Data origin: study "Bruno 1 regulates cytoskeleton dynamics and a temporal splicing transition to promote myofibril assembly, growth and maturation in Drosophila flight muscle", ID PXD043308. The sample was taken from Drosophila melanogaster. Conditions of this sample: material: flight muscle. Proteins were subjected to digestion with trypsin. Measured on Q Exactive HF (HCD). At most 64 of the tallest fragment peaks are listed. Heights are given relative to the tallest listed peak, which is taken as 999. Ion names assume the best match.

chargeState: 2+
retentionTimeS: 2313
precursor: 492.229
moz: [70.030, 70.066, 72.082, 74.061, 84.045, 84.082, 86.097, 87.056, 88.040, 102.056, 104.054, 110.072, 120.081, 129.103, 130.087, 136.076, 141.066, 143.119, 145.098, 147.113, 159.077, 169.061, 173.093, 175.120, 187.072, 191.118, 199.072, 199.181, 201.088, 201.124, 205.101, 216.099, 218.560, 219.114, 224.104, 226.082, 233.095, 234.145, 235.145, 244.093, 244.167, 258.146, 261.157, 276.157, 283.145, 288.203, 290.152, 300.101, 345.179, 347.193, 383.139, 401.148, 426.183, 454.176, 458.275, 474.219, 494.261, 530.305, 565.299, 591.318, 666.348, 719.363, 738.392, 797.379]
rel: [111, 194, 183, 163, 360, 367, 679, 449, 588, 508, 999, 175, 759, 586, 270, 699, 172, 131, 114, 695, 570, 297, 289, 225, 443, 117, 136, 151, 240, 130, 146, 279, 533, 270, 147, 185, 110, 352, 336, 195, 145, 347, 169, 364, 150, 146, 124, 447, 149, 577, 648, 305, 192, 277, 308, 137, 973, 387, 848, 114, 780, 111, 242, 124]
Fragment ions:
- 104.054: M immonium
- 494.261: y4
- 565.299: y5
- 666.348: y6
- 120.081: F immonium
- 147.113: y1
- 129.103: y1-H2O
- 347.193: y3
- 159.077: a2
- 102.056: a1
- 300.101: b3-H2O
- 187.072: b2
- 84.082: K-NH3 immonium
- 276.157: y2
- 84.045: E-H2O immonium
- 258.146: y2-H2O
- 401.148: b4-H2O
- 169.061: b2-H2O
- 173.093: TA internal
- 130.087: y1-NH3
- 219.114: AF internal
- 201.088: AE internal
- 74.061: T immonium
- 205.101: MT-CO internal
- 290.152: AFA internal
- 191.118: AF-CO internal
- 145.098: TA-CO internal
- 233.095: MT internal
Peptide matches:
1) EGMTAFAEK | almost certain
PTMs: none | Formula: C42H66N10O15S | Calculated mass: 982.4430 Da | Share of listed intensity explained: 56% | Organism: Drosophila melanogaster | Precursor neutral mass: 982.443 Da